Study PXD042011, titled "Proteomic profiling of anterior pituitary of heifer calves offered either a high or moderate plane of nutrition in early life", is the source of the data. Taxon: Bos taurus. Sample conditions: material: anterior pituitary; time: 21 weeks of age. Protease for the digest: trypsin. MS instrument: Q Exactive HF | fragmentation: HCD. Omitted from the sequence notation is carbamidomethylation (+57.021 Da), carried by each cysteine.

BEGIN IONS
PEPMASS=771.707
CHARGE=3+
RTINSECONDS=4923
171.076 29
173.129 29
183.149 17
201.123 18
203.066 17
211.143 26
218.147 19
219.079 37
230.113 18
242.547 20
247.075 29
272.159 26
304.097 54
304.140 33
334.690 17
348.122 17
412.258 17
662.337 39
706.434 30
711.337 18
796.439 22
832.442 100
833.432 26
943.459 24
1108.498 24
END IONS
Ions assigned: y2 = 218.147, y6 = 662.337, y8 = 832.442, b2 = 247.075, b3 = 348.122, b6 = 711.337, b9 = 1108.498, y2-NH3 = 201.123, y9-NH3 = 943.459, a2 = 219.079, internal-SD = 203.066, internal-TQ = 230.113
Possible sequences:
* DMTLIHSYFGSTQGLSDELAK, probability 0.90
Mods: none
Theoretical neutral mass: 2312.0995 Da
Matched intensity: 51%
Protein match: Exocyst complex component 3 (EXOC3, Q0V8C2)
Location: 169-189
Taxon: Bos taurus
Order taken from the database: D1-M2, L4-H6, S7-F9, G10-Q13, G14-L15, S16-L19, A20-K21